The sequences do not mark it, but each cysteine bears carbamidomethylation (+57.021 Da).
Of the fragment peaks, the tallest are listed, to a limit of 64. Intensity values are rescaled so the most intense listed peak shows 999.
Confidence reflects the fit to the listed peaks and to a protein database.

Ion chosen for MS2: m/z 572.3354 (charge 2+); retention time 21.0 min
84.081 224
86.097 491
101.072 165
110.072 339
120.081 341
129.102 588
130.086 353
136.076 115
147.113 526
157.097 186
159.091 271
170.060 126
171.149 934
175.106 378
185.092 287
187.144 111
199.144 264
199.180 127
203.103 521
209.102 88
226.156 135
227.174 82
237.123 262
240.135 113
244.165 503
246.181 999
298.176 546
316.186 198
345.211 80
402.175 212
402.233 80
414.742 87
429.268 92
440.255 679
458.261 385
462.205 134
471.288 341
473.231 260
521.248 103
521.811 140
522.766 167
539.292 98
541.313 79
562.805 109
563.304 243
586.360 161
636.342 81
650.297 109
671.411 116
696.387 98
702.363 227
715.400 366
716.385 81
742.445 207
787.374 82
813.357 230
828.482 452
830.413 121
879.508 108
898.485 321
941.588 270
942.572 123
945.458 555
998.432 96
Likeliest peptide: TTLLEKPDVK
Reliability: confident, 99%
Close rivals: none found
Calculated monoisotopic mass: 1142.6547 Da; Explained intensity: 52%; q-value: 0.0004; Taxon: Psylliodes chrysocephalus; Measured neutral mass: 1142.656 Da; Stretches of unproven order: P7-D8
Peak annotations: y1 147.113 | y2 246.181 | y4 458.261 | y5 586.360 | y6 715.400 | y7 828.482 | y7++ 414.742 | y8++ 471.288 | y9++ 521.811 | b2 203.103 | b3 316.186 | b4 429.268 | b8 898.485 | y1-H2O 129.102 | y1-NH3 130.086 | y4-H2O 440.255 | b2-H2O 185.092 | b3-H2O 298.176 | a2 175.106 | internal LL-CO 199.180 | internal KP 226.156 | internal LL 227.174 | imm(K-NH3) 84.081 | imm(L/I) 86.097

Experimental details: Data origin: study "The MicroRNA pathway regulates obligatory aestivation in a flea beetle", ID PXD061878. The sample was obtained from Psylliodes chrysocephalus. Sample details: material: whole body, adult females (pool of 4). The sample was digested using trypsin. Instrument and fragmentation method: Q Exactive, HCD.